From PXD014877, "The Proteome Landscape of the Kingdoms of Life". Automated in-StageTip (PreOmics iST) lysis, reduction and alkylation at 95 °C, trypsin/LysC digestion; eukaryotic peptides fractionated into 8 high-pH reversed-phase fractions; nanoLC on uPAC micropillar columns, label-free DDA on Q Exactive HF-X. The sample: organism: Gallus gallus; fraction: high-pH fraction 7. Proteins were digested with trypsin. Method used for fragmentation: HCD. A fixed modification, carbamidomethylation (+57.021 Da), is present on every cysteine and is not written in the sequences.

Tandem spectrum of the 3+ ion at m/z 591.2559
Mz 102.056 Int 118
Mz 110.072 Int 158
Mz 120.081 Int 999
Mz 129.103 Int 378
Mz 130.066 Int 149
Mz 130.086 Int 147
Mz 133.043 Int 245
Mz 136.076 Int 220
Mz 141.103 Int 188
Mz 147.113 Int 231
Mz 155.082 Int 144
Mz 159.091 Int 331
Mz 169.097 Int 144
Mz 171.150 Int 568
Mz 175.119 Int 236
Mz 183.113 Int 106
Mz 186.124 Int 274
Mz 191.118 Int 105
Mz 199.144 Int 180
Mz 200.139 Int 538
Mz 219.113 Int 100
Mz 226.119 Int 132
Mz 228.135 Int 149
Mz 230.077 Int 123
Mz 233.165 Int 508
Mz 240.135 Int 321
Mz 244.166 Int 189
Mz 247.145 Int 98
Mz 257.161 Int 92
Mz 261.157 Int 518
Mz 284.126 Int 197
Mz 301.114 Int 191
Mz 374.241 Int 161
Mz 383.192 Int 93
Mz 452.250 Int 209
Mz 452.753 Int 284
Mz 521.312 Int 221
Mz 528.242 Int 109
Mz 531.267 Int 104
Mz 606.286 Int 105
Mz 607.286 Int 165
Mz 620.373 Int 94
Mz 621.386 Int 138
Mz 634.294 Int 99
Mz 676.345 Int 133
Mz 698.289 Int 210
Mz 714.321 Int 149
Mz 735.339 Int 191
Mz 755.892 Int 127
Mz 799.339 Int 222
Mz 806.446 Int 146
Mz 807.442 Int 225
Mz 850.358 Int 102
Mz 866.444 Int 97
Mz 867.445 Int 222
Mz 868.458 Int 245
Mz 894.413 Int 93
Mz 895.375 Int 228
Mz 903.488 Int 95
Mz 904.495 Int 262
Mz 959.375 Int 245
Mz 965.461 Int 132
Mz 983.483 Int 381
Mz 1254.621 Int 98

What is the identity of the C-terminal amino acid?
Residue: arginine (R).

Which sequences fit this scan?
NINDAWVCTNDM(ox)FR
ID confidence: 0.99

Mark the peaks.
y1 (175.119), y5 (698.289), y6 (799.339), y7 (959.375), b2 (228.135), b5 (528.242), b6 (714.321), y5-CH4SO (634.294), y6-CH4SO (735.339), y7-CH4SO (895.375), a2 (200.139), NDA internal (301.114), F immonium (120.081), C(cam) immonium (133.043), W immonium (159.091)

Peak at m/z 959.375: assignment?
m/z 959.375 is labelled y7, which refers to the last 7 residues (CTNDMFR), charge 1+.